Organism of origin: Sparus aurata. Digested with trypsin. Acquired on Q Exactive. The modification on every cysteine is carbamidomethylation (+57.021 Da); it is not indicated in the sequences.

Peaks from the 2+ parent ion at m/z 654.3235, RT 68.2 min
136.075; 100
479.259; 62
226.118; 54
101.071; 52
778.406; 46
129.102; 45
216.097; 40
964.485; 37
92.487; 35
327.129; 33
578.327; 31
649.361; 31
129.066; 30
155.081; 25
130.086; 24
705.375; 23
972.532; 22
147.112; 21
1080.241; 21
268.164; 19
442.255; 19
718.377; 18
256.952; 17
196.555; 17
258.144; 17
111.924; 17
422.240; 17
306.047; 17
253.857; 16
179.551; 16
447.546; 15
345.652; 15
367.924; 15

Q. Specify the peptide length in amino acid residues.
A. The peptide has 11 residues.

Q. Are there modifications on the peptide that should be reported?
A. No, none to report.

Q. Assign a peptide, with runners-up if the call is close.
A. TNQWEAVGFQK, probability 0.99

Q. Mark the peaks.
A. 101.07 Imm-Q | 129.10 y1-18 | 130.09 y1-17 | 147.11 y1 | 216.10 b2 | 258.14 y2-17 | 327.13 b3-17 | 422.24 y3 | 479.26 y4 | 578.33 y5 | 649.36 y6 | 778.41 y7 | 964.49 y8

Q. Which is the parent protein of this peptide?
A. Complement C3-like (LOC115582874, A0A671YQN5), residues 1029 to 1039; number of other genes with the same peptide: 2.

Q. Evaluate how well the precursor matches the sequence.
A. Error +1.4 ppm vs. calculated m/z 654.3226.

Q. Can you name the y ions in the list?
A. y1, y3, y4, y5, y6, y7 and y8.

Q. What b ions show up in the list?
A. b2.